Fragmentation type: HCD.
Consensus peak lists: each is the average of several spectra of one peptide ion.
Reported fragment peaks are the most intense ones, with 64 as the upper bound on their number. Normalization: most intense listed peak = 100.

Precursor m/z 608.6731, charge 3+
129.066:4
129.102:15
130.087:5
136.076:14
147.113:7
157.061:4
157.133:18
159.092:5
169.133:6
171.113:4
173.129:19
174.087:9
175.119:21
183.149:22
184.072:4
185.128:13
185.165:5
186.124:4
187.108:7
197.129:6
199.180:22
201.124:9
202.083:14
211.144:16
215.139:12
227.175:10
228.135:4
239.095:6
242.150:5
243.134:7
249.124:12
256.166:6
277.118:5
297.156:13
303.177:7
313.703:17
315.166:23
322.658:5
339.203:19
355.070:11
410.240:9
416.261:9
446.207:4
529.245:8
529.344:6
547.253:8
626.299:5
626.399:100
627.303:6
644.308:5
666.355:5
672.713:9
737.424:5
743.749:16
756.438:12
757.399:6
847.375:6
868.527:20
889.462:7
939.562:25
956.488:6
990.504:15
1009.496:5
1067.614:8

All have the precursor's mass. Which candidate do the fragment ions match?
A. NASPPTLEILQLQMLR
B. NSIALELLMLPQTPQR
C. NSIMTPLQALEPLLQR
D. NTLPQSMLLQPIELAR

Answer: C
Matched b and y ions: 1 for A, 4 for B, 16 for C and 2 for D.

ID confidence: high
Explained peaks: int(AL-CO) at 157.13; int(SI-CO) at 173.13; a2 at 174.09; y1 at 175.12; int(PL-CO) at 183.15; b2-H2O at 184.07; int(AL) at 185.13; int(LL-CO) at 199.18; int(SI) at 201.12; b2 at 202.08; int(PL) at 211.14; int(LE-CO) at 215.14; int(LL) at 227.18; int(LQ) at 242.15; int(LE) at 243.13; b3-H2O at 297.16; y2 at 303.18; y5++ at 313.70; b3 at 315.17; int(PLQ) at 339.20; int(PLQA) at 410.24; y3 at 416.26; b4 at 446.21; b5-H2O at 529.25; y4 at 529.34; b5 at 547.25; b6-H2O at 626.30; y5 at 626.40; b6 at 644.31; y6-H2O at 737.42; b7 at 757.40; y7 at 868.53; y8 at 939.56; b9 at 956.49; y9 at 1067.61